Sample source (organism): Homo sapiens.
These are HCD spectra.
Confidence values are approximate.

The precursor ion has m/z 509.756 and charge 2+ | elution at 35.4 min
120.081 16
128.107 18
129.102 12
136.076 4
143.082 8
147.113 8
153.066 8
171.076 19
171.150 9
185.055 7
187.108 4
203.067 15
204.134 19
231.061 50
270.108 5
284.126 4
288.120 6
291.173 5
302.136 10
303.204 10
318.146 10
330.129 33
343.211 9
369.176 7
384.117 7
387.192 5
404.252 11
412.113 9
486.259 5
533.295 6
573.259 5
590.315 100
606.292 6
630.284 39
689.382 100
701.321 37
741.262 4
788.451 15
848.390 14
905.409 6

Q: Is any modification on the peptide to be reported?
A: No modification to report.

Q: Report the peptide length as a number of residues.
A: Peptide length = 10 residues.

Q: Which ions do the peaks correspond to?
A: [(147.113, "y1"), (204.134, "y2"), (303.204, "y3"), (404.252, "y4"), (533.295, "y5"), (590.315, "y6"), (689.382, "y7"), (788.451, "y8"), (231.061, "b2"), (330.129, "b3"), (129.102, "y1-H2O"), (187.108, "y2-NH3"), (203.067, "a2"), (302.136, "a3"), (270.108, "int. GET-H2O"), (288.120, "int. GET")]

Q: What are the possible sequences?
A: DDVVGETVGK
Conf.: almost certain
Runners-up: none found